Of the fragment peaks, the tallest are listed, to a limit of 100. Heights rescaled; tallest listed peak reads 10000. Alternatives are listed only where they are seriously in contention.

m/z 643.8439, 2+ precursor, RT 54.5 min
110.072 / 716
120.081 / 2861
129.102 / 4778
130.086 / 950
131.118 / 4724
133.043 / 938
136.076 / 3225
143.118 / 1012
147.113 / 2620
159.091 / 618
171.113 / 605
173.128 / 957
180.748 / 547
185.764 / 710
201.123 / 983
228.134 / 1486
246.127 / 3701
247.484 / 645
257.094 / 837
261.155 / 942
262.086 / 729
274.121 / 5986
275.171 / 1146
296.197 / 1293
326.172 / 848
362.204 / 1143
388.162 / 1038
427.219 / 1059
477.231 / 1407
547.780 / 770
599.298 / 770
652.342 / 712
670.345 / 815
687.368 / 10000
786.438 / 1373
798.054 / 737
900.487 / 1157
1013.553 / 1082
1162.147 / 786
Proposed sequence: LC(+57.02)LNVPLDTNK (firm)
PTMs: carbamidomethylation on C2
Formula: C55H95N15O18S
Calculated mass: 1285.6700 Da
Error: +2.5 ppm
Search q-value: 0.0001
Measured neutral mass: 1285.673 Da
Ion assignments: y1-H2O (129.10), y1-NH3 (130.09), imm C(cam) (133.04), y1 (147.11), int. LN (228.13), a2 (246.13), y2 (261.16), b2 (274.12), int. PLD (326.17), y3 (362.20), int. PLDT (427.22), y4 (477.23), y6-NH3 (670.35), y6 (687.37), y7 (786.44), y8 (900.49), y9 (1013.55)

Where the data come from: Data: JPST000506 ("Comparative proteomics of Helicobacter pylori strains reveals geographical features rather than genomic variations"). Sample conditions: organism: Helicobacter pylori. Proteins were digested with trypsin.